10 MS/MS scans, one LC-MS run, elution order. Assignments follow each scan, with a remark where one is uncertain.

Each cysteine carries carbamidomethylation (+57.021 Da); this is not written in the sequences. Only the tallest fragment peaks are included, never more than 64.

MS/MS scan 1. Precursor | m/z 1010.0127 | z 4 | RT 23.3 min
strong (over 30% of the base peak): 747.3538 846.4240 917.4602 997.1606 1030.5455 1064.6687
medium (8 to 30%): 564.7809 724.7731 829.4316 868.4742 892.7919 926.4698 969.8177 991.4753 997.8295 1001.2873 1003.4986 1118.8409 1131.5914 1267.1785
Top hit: GAGSIKEWKPKPVVNHNTTQGSGASSTGETLAVPTEASDK, 60%
Labelled peaks: 747.3538: y7, 846.4240: y8, 917.4602: y9, 926.4698: b28(3+), 1030.5455: y10, 1131.5914: y11

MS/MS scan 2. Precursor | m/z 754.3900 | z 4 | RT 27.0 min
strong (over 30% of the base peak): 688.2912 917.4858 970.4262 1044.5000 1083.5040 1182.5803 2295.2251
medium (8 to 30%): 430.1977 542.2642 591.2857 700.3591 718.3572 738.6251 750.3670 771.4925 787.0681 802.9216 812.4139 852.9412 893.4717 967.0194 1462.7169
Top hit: SREEGEPGQIVKIEAPIHSSNVM[Oxidation]LYSK, 90%
Labelled peaks: 542.2642: b10(2+), 591.2857: y10(2+), 688.2912: b6, 812.4139: b15(2+), 852.9412: y15(2+), 893.4717: y8-CH4SO, 917.4858: b17(2+), 970.4262: b9, 1044.5000: y9, 1083.5040: b10, 1182.5803: b11, 1462.7169: y13

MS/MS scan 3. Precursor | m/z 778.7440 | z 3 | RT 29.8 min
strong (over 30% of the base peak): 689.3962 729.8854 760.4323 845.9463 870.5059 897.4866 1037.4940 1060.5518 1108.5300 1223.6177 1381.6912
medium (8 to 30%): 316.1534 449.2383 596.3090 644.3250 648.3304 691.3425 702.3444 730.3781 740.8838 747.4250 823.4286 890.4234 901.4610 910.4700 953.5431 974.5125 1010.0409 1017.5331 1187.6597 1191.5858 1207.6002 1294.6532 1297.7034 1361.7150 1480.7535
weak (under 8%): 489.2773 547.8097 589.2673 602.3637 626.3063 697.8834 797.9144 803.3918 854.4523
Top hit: SDIAKEPIVSAYYHASIVSQR, 99%
Labelled peaks: 316.1534: b3, 489.2773: y4, 602.3637: y5, 626.3063: b6-H2O, 644.3250: b6, 689.3962: y6, 691.3425: y12(2+), 740.8838: y13(2+), 760.4323: y7, 823.4286: b15(2+), 845.9463: y15(2+), 854.4523: b8, 897.4866: y8, 901.4610: y16-H2O(2+), 910.4700: y16(2+), 953.5431: b9, 974.5125: y17(2+), 1010.0409: y18(2+), 1060.5518: y9, 1223.6177: y10, 1294.6532: y11, 1381.6912: y12, 1480.7535: y13

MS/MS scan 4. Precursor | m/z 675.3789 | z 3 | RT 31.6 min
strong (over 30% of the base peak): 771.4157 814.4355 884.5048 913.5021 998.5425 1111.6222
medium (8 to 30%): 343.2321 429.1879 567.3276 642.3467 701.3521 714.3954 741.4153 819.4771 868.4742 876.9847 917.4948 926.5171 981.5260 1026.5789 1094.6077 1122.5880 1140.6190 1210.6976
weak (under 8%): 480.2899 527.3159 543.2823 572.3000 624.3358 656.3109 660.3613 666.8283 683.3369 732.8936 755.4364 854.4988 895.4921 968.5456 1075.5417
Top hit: ATVDGKELVLNLGFSHPVK, 99%
Labelled peaks: 343.2321: y3, 429.1879: int. GFSH, 480.2899: y4, 567.3276: y5, 572.3000: b6, 683.3369: b7-H2O, 701.3521: b7, 714.3954: y6, 771.4157: y7, 814.4355: b8, 819.4771: y15(2+), 868.4742: y16-NH3(2+), 876.9847: y16(2+), 884.5048: y8, 895.4921: b9-H2O, 913.5021: b9, 926.5171: y17(2+), 968.5456: y18-NH3(2+), 981.5260: y9-NH3, 998.5425: y9, 1026.5789: b10, 1094.6077: y10-NH3, 1111.6222: y10, 1140.6190: b11, 1210.6976: y11

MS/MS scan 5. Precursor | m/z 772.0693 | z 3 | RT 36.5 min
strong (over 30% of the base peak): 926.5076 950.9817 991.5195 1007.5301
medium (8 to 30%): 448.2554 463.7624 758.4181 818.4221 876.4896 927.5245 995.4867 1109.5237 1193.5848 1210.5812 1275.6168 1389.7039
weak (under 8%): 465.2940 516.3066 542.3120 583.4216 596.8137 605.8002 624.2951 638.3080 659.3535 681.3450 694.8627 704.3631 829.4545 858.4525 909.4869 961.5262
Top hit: DGKLWDRFEGALPANQLVER, 90%
Labelled peaks: 463.7624: y8(2+), 516.3066: y4, 638.3080: b11(2+), 694.8627: b12(2+), 758.4181: y6, 829.4545: y7, 909.4869: y8-NH3, 926.5076: y8, 950.9817: y16(2+), 1007.5301: y17(2+), 1275.6168: b11

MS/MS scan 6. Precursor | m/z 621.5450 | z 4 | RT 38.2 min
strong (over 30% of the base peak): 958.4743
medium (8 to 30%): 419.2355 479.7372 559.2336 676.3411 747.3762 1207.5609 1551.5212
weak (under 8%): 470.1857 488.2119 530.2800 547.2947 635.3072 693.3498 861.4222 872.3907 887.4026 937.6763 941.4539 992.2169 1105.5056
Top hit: SAAEEALQSFSGVTM[Oxidation]PNAEQPFR, 90%
Labelled peaks: 419.2355: y3, 470.1857: b5-H2O, 479.7372: y8(2+), 530.2800: y4-NH3, 547.2947: y4, 559.2336: b6, 676.3411: y5, 747.3762: y6, 861.4222: y7, 887.4026: b9, 941.4539: y8-NH3, 958.4743: y8, 1105.5056: y9

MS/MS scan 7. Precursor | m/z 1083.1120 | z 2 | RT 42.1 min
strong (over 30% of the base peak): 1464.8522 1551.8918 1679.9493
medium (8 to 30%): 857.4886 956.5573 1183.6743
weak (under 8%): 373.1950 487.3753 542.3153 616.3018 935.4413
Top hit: MLGALQSPAINLVTTLQAPAR, 90%
Labelled peaks: 373.1950: b4, 542.3153: y5, 857.4886: y8, 956.5573: y9, 1183.6743: y11, 1464.8522: y14, 1551.8918: y15, 1679.9493: y16

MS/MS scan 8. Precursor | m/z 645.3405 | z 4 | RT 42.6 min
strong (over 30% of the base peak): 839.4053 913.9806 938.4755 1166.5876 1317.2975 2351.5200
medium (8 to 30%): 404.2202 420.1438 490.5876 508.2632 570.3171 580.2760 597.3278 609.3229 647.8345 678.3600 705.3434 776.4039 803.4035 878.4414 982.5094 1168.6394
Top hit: ATTDLLHAGFTGVKDIVGGYSAWAK, 90%
Labelled peaks: 597.3278: b6-H2O, 647.8345: y12(2+), 776.4039: y15(2+), 839.4053: y8, 878.4414: y17(2+), 913.9806: y18(2+), 938.4755: y9, 982.5094: y19(2+), 1166.5876: y11

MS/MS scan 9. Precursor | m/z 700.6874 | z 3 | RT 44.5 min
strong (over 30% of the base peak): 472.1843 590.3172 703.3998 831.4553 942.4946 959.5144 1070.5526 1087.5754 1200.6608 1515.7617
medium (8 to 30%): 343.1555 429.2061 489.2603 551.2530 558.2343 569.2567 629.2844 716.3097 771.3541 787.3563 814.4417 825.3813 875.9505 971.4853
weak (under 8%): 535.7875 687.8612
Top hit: [Acetyl]-AASAEIDAEIQQQLTNEVK, 99%
Labelled peaks: 343.1555: b4, 489.2603: y4, 590.3172: y5, 703.3998: y6, 771.3541: b8, 814.4417: y7-NH3, 831.4553: y7, 942.4946: y8-NH3, 959.5144: y8, 1070.5526: y9-NH3, 1087.5754: y9, 1200.6608: y10, 1515.7617: y13

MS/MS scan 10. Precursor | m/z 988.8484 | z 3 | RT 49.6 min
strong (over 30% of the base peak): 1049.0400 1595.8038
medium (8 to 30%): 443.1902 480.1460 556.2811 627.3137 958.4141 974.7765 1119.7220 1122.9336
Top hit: [Gln->pyro-Glu]-QPAYLALQPFGTVPAVVDGDYKIFESR, 60%
Labelled peaks: 443.1902: b4, 556.2811: b5, 627.3137: b6, 1049.0400: y19(2+), 1595.8038: y14

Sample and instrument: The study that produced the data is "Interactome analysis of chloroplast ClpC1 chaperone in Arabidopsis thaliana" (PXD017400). The sample was obtained from Arabidopsis thaliana. Sample conditions: material: rosette leaf, StrepTactin affinity eluate. Peptides were produced with trypsin as the protease. Which instrument? Q Exactive.